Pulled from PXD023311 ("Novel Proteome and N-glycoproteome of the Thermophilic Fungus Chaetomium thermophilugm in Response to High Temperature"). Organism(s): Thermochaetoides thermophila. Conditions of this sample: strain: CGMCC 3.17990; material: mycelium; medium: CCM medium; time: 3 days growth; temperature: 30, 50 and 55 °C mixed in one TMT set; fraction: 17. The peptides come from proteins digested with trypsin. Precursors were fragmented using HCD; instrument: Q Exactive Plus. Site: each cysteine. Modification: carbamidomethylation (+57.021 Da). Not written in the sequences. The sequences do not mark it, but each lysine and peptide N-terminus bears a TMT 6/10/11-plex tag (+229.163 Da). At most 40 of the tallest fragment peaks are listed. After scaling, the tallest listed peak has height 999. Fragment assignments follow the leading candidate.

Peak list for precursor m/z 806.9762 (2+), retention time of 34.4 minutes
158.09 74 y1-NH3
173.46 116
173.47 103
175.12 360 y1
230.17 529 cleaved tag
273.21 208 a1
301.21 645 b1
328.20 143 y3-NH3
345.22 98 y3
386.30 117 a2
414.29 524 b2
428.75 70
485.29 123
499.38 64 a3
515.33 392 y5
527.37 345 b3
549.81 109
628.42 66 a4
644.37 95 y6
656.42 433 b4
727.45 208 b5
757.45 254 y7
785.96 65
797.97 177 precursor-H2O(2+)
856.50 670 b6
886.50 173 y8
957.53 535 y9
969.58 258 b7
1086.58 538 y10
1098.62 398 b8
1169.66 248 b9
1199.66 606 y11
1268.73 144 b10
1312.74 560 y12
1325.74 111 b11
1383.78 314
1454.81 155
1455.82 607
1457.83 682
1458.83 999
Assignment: ALLEAELEAVGIR, very strong
PTMs: only the fixed ones; Chemical formula: C69[13C]4H126N17[15N]O22; Error: -1.2 ppm; Intensity explained: 73%; Cleavages seen: 12 of 12; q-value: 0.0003; Source protein: Putative GTP-binding protein (CTHT_0028660, G0S7S6); Location: 159-171; Protein's organism: Chaetomium thermophilum; Measured neutral mass: 1611.938 Da